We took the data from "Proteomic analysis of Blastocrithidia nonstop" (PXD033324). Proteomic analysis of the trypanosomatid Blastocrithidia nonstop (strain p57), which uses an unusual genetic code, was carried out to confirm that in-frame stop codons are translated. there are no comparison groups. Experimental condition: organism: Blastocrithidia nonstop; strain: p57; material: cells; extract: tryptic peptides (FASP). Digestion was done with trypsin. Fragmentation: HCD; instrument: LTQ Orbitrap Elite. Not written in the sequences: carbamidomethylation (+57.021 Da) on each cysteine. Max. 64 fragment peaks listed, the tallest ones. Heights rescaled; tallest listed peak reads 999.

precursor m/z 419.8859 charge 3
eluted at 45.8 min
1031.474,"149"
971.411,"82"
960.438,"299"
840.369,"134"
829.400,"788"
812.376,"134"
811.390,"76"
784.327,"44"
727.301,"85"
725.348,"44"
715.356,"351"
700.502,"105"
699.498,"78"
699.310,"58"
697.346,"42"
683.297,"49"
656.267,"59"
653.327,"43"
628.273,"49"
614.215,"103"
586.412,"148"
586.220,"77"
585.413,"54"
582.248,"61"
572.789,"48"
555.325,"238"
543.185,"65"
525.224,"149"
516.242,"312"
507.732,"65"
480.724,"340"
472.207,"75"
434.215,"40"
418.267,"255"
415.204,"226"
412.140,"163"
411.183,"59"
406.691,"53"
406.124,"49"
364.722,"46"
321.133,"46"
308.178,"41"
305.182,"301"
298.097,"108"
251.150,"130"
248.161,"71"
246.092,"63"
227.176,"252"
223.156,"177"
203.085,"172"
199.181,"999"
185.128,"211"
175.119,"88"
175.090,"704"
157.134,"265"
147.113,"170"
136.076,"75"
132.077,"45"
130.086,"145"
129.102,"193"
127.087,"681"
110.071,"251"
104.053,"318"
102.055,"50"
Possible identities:
- LLAMNCHLGTK (confidence 0.99)
Mods: only the fixed ones
Formula: C53H92N16O15S2
Calculated mass: 1256.6369 Da
Bond coverage: 10 of 10
Residues the ladder does not order: none
Assigned peaks: [(104.053, "imm M"), (110.071, "imm H"), (129.102, "y(1)-H2O"), (130.086, "y(1)-NH3"), (147.113, "y(1)"), (157.134, "internal-LA-CO"), (175.090, "internal-AM-CO"), (185.128, "internal-LA"), (199.181, "a(2)"), (203.085, "internal-AM"), (223.156, "internal-HL-CO"), (227.176, "b(2)"), (246.092, "internal-MN"), (248.161, "y(2)"), (251.150, "internal-HL"), (298.097, "internal-CH"), (305.182, "y(3)"), (406.124, "internal-MNC"), (406.691, "y(7)-NH3++"), (411.183, "internal-CHL"), (412.140, "internal-NCH"), (415.204, "y(7)++"), (418.267, "y(4)"), (472.207, "y(8)-NH3++"), (480.724, "y(8)++"), (507.732, "y(9)-NH3++"), (516.242, "y(9)++"), (525.224, "internal-NCHL"), (543.185, "internal-MNCH"), (555.325, "y(5)"), (572.789, "y(10)++"), (697.346, "y(6)-H2O"), (715.356, "y(6)"), (811.390, "y(7)-H2O"), (812.376, "y(7)-NH3"), (829.400, "y(7)"), (960.438, "y(8)"), (1031.474, "y(9)")]